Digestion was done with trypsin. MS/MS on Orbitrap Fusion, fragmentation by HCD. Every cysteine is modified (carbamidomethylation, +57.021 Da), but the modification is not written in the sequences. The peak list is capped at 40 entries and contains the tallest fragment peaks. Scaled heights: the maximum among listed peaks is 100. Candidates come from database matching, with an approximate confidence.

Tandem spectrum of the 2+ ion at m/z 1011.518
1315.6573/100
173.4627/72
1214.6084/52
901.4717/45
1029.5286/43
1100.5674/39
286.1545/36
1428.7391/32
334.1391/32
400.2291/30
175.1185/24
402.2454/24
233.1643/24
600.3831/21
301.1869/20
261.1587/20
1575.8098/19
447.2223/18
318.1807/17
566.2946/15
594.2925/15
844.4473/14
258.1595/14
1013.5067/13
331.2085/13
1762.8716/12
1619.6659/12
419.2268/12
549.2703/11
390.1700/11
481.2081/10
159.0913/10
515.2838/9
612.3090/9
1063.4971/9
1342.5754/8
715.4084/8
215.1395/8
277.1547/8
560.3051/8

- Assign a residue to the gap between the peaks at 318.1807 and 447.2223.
  The match is glutamate (E): gap 129.0416, residue mass 129.0426.

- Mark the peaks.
  - y1 +R, 175.1185
- y3 +GV, 331.2085
- y4 +A, 402.2454
- y6 +VV, 600.3831
- y7 +D, 715.4084
- y8 +E, 844.4473
- y9 +G, 901.4717
- y10 +Q, 1029.5286
- y11 +A, 1100.5674
- y12 +N, 1214.6084
- y13 +T, 1315.6573
- y14 +L, 1428.7391
- y15 +F, 1575.8098
- b2 +LF, 261.1587
- b3 +G, 318.1807
- b4 +E, 447.2223
- b5 +F, 594.2925
- a2, 233.1643
- a4, 419.2268
- a5, 566.2946
- int(LT), 215.1395
- int(FGE), 334.1391
- int(FGEF), 481.2081

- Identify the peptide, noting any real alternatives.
  LFGEFLTNAQGEDVVAGVR, 0.99

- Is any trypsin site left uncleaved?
  No, none.